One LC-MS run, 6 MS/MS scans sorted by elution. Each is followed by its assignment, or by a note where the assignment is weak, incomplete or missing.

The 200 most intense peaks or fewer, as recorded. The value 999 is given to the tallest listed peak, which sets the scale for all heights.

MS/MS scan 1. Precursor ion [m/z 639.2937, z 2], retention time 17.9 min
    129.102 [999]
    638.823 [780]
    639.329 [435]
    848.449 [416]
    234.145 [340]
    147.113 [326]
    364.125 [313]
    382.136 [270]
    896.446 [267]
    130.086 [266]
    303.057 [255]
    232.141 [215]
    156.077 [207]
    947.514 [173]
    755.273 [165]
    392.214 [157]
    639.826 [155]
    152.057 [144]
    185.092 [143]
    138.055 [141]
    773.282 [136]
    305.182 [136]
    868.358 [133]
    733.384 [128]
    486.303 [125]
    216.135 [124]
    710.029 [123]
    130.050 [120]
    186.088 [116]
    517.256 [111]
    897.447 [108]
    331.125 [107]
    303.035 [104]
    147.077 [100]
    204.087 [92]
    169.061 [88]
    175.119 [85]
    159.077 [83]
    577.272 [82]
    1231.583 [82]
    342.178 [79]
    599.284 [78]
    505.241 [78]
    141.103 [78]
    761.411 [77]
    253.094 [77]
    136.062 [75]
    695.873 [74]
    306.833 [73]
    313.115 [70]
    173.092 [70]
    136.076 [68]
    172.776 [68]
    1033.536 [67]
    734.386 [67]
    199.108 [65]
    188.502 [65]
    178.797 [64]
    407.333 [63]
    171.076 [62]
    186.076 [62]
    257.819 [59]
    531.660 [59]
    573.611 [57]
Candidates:
#1 EDHYNNLSASK - confident
Modifications: none
Error: +3.5 ppm
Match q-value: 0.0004
Residues the ladder does not order: E1-D2
Interpreted peaks: 129.102 -> y1-H2O; 130.086 -> y1-NH3; 136.076 -> imm. Y; 147.113 -> y1; 216.135 -> y2-H2O; 234.145 -> y2; 305.182 -> y3; 342.178 -> internal-NNL; 364.125 -> b3-H2O; 382.136 -> b3; 392.214 -> y4; 505.241 -> internal-YNNL; 517.256 -> y9++; 733.384 -> y7; 734.386 -> y7 isotope; 755.273 -> b6-H2O; 773.282 -> b6; 868.358 -> b7-H2O; 896.446 -> y8; 897.447 -> y8 isotope

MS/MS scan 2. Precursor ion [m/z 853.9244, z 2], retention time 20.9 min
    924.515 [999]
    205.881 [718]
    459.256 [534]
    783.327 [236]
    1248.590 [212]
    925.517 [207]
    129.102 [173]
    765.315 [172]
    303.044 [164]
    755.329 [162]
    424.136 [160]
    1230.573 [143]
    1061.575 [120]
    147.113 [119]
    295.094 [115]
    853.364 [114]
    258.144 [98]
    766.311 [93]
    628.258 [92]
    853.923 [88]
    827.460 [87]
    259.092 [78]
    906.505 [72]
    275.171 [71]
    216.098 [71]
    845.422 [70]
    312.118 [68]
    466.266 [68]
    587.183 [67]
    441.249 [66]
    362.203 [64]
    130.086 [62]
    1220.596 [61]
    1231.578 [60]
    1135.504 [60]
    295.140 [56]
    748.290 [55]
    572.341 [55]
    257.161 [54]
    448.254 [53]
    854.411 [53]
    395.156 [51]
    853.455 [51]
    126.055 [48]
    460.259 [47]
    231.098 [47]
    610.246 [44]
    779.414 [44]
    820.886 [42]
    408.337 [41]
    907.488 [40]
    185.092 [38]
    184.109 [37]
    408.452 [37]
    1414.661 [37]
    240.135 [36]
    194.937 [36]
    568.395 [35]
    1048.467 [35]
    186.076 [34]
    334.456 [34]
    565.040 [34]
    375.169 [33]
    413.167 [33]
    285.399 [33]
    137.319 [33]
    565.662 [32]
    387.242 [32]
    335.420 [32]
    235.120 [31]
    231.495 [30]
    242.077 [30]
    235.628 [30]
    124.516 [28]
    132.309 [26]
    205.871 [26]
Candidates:
#1 EEATNTHPPASLPSQK - confident
Modifications: none
Error: +4.2 ppm
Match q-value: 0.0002
Residues the ladder does not order: A3-T6, P9-A10
Interpreted peaks: 129.102 -> y1-H2O; 130.086 -> y1-NH3; 147.113 -> y1; 185.092 -> internal-PS; 216.098 -> internal-TN; 231.098 -> a2; 235.120 -> internal-HP; 257.161 -> y2-H2O; 258.144 -> y2-NH3; 259.092 -> b2; 275.171 -> y2; 312.118 -> b3-H2O; 362.203 -> y3; 413.167 -> b4-H2O; 441.249 -> y4-H2O; 459.256 -> y4; 460.259 -> y4 isotope; 466.266 -> internal-PPASL; 572.341 -> y5; 628.258 -> b6-H2O; 755.329 -> a7; 765.315 -> b7-H2O; 783.327 -> b7; 827.460 -> y8; 853.923 -> p++; 906.505 -> y9-H2O; 907.488 -> y9-NH3; 924.515 -> y9; 925.517 -> y9 isotope; 1048.467 -> b10; 1061.575 -> y10; 1135.504 -> b11; 1220.596 -> a12; 1230.573 -> b12-H2O; 1231.578 -> b12-H2O isotope; 1248.590 -> b12; 1414.661 -> b14-H2O

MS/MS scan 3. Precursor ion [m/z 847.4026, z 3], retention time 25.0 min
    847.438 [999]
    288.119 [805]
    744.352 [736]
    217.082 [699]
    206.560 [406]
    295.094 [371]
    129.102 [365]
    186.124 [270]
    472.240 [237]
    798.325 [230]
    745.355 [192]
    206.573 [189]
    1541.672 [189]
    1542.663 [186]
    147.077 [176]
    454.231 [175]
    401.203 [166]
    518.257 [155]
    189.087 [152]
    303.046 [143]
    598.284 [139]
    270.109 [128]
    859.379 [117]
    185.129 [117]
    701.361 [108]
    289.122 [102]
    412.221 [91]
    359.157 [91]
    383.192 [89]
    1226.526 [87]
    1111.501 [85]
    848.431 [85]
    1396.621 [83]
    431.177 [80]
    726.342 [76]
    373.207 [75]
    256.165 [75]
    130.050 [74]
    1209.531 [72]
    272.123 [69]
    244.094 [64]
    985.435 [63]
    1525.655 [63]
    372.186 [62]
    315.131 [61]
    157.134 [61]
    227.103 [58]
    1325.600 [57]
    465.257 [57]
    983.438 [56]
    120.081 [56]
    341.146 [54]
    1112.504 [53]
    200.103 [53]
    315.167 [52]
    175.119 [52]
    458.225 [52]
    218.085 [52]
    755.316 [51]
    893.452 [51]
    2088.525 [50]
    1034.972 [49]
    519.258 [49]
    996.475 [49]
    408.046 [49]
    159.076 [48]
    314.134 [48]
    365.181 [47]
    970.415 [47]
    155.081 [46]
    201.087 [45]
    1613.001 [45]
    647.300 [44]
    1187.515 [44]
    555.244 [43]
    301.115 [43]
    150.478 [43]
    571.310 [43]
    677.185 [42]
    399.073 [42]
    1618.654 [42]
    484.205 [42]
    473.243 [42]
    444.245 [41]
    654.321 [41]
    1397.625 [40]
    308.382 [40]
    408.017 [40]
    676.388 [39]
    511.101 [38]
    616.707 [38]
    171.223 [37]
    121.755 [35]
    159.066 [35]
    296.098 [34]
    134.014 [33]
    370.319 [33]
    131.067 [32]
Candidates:
#1 SEALAVDGAGKPGAEEAQDPEGKGEQ - probable
Modifications: none
Error: +7.3 ppm
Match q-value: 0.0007
Residues the ladder does not order: S1-E2, D7-K11, P12-E15, E16-Q18, G22-E25
Interpreted peaks: 130.050 -> y1-NH3; 147.077 -> y1; 155.081 -> internal-PG; 157.134 -> internal-AL-CO; 185.129 -> internal-AL; 186.124 -> internal-GK; 189.087 -> a2; 200.103 -> internal-AQ; 201.087 -> internal-EA; 217.082 -> b2; 218.085 -> b2 isotope; 227.103 -> internal-PE; 244.094 -> internal-QD; 256.165 -> internal-ALA; 270.109 -> b3-H2O; 272.123 -> internal-VDG; 288.119 -> b3; 289.122 -> b3 isotope; 301.115 -> internal-DGAG; 315.131 -> y3-H2O; 315.167 -> internal-EGK; 341.146 -> internal-QDP; 372.186 -> internal-EGKG; 373.207 -> a4; 383.192 -> b4-H2O; 401.203 -> b4; 412.221 -> internal-PEGK; 444.245 -> a5; 454.231 -> b5-H2O; 472.240 -> b5; 473.243 -> b5 isotope; 484.205 -> internal-PGAEE; 518.257 -> y5; 519.258 -> y5 isotope; 555.244 -> internal-PGAEEA; 571.310 -> b6; 598.284 -> internal-PEGKGE; 647.300 -> y6; 726.342 -> y7-H2O; 744.352 -> y7; 745.355 -> y7 isotope; 859.379 -> y8; 970.415 -> y9-NH3; 985.435 -> y20++; 1034.972 -> y21++; 1187.515 -> y11; 1541.672 -> y15; 1542.663 -> y15 isotope

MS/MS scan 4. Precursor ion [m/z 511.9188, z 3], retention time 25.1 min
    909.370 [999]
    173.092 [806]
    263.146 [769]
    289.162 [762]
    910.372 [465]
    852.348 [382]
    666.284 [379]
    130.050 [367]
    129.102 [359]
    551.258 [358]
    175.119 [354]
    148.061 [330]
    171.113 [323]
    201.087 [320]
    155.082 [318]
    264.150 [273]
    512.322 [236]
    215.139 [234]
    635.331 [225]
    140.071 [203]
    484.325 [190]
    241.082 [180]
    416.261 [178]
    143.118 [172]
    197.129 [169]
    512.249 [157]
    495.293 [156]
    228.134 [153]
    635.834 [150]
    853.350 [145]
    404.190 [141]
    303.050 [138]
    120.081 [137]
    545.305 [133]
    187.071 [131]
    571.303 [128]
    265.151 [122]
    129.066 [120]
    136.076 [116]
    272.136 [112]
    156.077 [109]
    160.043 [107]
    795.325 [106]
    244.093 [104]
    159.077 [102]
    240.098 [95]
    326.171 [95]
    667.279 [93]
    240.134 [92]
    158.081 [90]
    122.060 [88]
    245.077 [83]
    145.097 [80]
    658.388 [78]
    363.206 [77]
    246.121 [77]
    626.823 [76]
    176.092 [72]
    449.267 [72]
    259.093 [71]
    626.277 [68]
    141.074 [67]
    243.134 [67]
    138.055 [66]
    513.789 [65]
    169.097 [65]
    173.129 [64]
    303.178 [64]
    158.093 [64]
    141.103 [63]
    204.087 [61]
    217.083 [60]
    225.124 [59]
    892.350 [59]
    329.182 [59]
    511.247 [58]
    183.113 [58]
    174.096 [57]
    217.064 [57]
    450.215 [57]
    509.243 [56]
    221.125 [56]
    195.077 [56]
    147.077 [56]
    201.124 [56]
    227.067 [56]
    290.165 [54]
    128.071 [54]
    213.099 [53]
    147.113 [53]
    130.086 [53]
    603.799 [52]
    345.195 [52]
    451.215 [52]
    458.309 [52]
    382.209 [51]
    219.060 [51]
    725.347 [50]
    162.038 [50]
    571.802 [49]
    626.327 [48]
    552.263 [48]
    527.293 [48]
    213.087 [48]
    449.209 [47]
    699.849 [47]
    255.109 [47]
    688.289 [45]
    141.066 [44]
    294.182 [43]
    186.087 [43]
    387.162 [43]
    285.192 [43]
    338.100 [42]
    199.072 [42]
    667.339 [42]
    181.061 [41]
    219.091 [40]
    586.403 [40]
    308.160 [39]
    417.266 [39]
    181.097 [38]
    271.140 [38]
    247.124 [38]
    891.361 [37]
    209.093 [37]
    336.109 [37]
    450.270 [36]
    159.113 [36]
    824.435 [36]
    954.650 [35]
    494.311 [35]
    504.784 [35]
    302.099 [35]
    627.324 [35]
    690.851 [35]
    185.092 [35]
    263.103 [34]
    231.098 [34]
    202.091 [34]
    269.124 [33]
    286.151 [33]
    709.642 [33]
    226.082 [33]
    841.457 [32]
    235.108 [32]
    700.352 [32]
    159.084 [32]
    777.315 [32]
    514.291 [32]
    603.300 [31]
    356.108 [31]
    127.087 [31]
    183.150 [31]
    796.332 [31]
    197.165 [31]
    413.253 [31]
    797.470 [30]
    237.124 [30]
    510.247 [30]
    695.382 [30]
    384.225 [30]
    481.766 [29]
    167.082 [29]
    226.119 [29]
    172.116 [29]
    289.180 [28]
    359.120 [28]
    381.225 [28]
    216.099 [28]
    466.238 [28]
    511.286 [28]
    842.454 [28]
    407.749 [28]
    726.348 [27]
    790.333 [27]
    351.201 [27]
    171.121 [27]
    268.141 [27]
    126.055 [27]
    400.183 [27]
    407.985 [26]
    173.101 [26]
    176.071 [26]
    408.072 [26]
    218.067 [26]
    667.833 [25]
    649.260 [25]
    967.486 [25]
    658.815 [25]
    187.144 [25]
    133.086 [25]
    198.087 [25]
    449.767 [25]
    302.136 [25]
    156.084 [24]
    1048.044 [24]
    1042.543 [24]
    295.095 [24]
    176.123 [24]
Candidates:
#1 AEQDEM[Oxidation]RLELQR - likely
Interpreted peaks: 158.093 -> y1-NH3; 173.092 -> a2; 174.096 -> a2 isotope; 175.119 -> y1; 176.123 -> y1 isotope; 201.087 -> b2; 202.091 -> b2 isotope; 286.151 -> y2-NH3; 303.178 -> y2; 407.749 -> y6++; 416.261 -> y3; 417.266 -> y3 isotope; 527.293 -> y4-H2O; 545.305 -> y4; 571.303 -> y9-CH4SO++; 571.802 -> y9-CH4SO++ isotope; 603.300 -> y9++; 658.388 -> y5; 658.815 -> y10-NH3++; 797.470 -> y6-NH3

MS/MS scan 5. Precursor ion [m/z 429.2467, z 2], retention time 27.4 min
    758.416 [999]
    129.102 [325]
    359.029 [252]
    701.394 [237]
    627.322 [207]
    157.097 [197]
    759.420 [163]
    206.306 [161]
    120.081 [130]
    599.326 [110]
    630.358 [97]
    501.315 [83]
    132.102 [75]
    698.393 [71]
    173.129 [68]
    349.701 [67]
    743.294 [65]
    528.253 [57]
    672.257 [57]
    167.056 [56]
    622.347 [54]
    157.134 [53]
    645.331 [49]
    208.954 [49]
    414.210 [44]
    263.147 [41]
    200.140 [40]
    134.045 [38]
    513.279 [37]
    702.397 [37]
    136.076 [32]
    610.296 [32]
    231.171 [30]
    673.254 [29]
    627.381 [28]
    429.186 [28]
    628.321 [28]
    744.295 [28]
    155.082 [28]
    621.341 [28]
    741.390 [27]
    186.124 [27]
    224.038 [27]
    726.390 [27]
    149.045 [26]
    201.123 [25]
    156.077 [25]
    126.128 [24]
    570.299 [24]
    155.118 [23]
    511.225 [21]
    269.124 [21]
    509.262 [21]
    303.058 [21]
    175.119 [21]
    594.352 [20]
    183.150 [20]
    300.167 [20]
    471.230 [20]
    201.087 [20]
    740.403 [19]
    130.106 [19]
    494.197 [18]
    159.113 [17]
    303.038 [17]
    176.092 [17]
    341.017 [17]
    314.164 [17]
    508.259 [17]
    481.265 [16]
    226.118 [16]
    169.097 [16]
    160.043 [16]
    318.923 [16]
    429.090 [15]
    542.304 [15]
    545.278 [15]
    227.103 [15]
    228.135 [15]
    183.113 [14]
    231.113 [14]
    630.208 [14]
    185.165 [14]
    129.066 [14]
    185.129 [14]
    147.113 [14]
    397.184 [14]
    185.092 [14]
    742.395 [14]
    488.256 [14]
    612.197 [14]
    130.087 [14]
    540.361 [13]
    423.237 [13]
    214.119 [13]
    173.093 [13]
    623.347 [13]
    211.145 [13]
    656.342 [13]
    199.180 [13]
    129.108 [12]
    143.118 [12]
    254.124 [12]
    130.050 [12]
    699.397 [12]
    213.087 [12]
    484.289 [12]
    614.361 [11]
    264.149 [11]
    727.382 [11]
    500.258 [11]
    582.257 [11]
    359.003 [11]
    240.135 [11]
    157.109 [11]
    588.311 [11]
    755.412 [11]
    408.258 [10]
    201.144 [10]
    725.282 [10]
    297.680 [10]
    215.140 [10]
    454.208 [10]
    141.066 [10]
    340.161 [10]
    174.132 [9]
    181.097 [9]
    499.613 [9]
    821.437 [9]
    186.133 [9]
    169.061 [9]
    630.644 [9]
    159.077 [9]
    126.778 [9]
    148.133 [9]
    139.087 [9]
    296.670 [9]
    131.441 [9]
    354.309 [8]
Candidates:
#1 VGAERNVL - confident
Modifications: none
Error: +2.5 ppm
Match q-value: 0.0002
Residues the ladder does not order: none
Interpreted peaks: 129.066 -> internal-GA; 129.102 -> a2; 132.102 -> y1; 139.087 -> b2-H2O; 157.097 -> b2; 173.093 -> internal-AE-CO; 186.124 -> internal-NV-CO; 200.140 -> a3; 201.087 -> internal-AE; 201.144 -> a3 isotope; 214.119 -> internal-NV; 228.135 -> b3; 231.171 -> y2; 314.164 -> b6++; 414.210 -> internal-GAER; 471.230 -> internal-AERN; 484.289 -> y4-NH3; 501.315 -> y4; 513.279 -> b5; 599.326 -> a6; 610.296 -> b6-NH3; 627.322 -> b6; 628.321 -> b6 isotope; 630.358 -> y5; 698.393 -> a7; 699.397 -> a7 isotope; 701.394 -> y6; 702.397 -> y6 isotope; 726.390 -> b7; 740.403 -> y7-H2O; 741.390 -> y7-NH3; 742.395 -> y7-NH3 isotope; 758.416 -> y7; 759.420 -> y7 isotope

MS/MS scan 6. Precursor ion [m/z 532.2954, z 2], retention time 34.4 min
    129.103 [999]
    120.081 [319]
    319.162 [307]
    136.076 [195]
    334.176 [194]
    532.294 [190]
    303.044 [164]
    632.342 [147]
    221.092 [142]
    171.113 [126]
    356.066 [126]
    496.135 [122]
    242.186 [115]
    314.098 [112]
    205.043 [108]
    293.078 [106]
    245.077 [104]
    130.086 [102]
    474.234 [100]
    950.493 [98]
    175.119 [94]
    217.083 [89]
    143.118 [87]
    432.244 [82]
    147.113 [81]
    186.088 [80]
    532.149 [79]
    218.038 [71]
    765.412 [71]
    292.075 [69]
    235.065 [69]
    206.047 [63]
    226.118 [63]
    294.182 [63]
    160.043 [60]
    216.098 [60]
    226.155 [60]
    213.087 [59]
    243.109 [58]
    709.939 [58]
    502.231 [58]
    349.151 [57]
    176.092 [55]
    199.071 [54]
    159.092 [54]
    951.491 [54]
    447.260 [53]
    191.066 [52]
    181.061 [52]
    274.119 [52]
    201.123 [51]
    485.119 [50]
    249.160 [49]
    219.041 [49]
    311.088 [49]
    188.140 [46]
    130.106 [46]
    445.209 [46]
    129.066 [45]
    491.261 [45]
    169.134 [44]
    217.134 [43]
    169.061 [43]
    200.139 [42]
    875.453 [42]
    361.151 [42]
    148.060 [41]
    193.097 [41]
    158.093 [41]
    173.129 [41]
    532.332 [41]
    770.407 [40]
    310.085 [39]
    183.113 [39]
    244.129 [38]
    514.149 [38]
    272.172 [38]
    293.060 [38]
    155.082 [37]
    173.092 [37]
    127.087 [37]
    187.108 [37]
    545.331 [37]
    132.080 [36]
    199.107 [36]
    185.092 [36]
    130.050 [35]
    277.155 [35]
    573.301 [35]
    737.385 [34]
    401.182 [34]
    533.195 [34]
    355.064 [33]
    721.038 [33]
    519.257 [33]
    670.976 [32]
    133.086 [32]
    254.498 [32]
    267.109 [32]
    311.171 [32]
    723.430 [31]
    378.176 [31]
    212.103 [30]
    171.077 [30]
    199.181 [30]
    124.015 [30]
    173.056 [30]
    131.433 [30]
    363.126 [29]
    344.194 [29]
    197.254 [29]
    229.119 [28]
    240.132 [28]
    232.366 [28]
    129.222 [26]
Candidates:
#1 IGQGYLIKDG - confident
Modifications: none
Error: +5.0 ppm
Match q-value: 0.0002
Residues the ladder does not order: G4-Y5, D9-G10
Interpreted peaks: 136.076 -> imm. Y; 143.118 -> a2; 171.113 -> b2; 173.056 -> y2-H2O; 191.066 -> y2; 319.162 -> y3; 432.244 -> y4; 491.261 -> a5; 502.231 -> b5-NH3; 519.257 -> b5; 532.294 -> p++; 545.331 -> y5; 632.342 -> b6; 765.412 -> y7; 950.493 -> y9; 951.491 -> y9 isotope

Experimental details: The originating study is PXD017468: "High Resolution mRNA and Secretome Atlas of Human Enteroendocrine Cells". The biological source of the sample is Homo sapiens. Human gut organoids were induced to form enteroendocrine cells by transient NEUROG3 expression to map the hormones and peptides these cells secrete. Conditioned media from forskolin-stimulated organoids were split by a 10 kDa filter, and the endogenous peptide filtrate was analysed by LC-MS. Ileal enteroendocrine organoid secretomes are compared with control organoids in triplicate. Sample details: material: organoid conditioned medium; treatment: forskolin; dose: 10 µM; time: 24 h secretion after 5 days differentiation; extract: 10 kDa filtrate, endogenous peptides. Protease used: trypsin. Fragment spectra were generated by HCD and measured on Q Exactive HF.